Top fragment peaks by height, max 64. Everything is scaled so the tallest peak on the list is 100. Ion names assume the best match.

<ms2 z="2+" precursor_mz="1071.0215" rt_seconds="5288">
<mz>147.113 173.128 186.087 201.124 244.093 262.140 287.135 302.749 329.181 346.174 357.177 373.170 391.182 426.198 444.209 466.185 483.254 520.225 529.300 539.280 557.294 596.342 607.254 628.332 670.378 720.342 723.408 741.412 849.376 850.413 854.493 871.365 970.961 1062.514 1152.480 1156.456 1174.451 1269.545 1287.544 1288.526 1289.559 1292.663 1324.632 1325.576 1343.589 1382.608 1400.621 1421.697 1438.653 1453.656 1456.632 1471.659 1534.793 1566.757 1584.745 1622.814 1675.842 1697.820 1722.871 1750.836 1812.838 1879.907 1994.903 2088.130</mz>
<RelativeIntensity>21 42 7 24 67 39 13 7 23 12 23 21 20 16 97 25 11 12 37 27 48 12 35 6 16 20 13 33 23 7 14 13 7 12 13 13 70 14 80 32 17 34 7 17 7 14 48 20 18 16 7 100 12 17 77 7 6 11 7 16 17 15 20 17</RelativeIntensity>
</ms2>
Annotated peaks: 147.113 -> y1+ | 173.128 -> a2+ | 201.124 -> b2+ | 244.093 -> internal QD | 262.140 -> y2+ | 329.181 -> b3+ | 357.177 -> internal LQD | 373.170 -> y3-H2O+ | 391.182 -> y3+ | 426.198 -> b4-H2O+ | 444.209 -> b4+ | 520.225 -> y4+ | 529.300 -> a5+ | 539.280 -> b5-H2O+ | 557.294 -> b5+ | 607.254 -> y5+ | 670.378 -> b6+ | 720.342 -> y6+ | 723.408 -> b7-H2O+ | 741.412 -> b7+ | 849.376 -> y7+ | 854.493 -> b8+ | 970.961 -> y17++ | 1062.514 -> precursor-NH3++ | 1156.456 -> y10-H2O+ | 1174.451 -> y10+ | 1269.545 -> y11-H2O+ | 1287.544 -> y11+ | 1292.663 -> b12+ | 1382.608 -> y12-H2O+ | 1400.621 -> y12+ | 1421.697 -> b13+ | 1453.656 -> y13-H2O+ | 1471.659 -> y13+ | 1534.793 -> b14+ | 1566.757 -> y14-H2O+ | 1584.745 -> y14+ | 1697.820 -> y15+ | 1750.836 -> b16+ | 1812.838 -> y16+ | 1879.907 -> b17+ | 1994.903 -> b18+
Likeliest peptide: SLQDIIAILGMDELSEEDK, carrying a sodium ion in place of a proton (+21.982 Da) at an undetermined site
Est. probability: 0.90
Alternative assignments: none found
Neutral mass: 2140.028 Da

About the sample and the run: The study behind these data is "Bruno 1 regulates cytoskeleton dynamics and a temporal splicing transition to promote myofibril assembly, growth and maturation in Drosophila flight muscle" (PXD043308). Organism: Drosophila melanogaster. Conditions of this sample: material: flight muscle. The proteins had been digested by trypsin. Acquisition: HCD on Q Exactive HF.